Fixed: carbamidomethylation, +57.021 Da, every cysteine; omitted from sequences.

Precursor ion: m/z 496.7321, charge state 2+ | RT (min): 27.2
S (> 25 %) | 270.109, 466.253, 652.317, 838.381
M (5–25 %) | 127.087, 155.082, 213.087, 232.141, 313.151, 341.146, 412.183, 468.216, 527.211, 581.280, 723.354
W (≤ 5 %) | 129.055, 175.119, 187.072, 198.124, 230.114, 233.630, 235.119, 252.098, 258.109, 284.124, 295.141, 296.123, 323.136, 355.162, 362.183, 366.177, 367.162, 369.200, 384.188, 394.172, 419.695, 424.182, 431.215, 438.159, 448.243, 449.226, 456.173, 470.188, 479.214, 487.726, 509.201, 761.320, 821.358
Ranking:
1) GPDAADPHGR: very strong
Molecular formula: C40H61N15O15
Error: +2.5 ppm
Bond coverage: 9 of 9
Source protein: Synaptotagmin-3 (SYT3, Q9BQG1)
Species: Homo sapiens
Neutral mass: 991.450 Da
Interpreted peaks:
175.119  y1
232.141  y2
369.200  y3
466.253  y4
581.280  y5
652.317  y6
723.354  y7
362.183  y7++
838.381  y8
419.695  y8++
468.216  y9++
155.082  b2
270.109  b3
341.146  b4
412.183  b5
527.211  b6
761.320  b8
448.243  y4-H2O
449.226  y4-NH3
821.358  y8-NH3
252.098  b3-H2O
323.136  b4-H2O
394.172  b5-H2O
509.201  b6-H2O
127.087  a2
313.151  a4
384.188  a5
487.726  precursor-H2O++
187.072  internal DA
213.087  internal PD
235.119  internal PH
258.109  internal DAA
284.124  internal PDA
355.162  internal PDAA
470.188  internal PDAAD

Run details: Sample from Homo sapiens. Tandem mass spectra were obtained by HCD.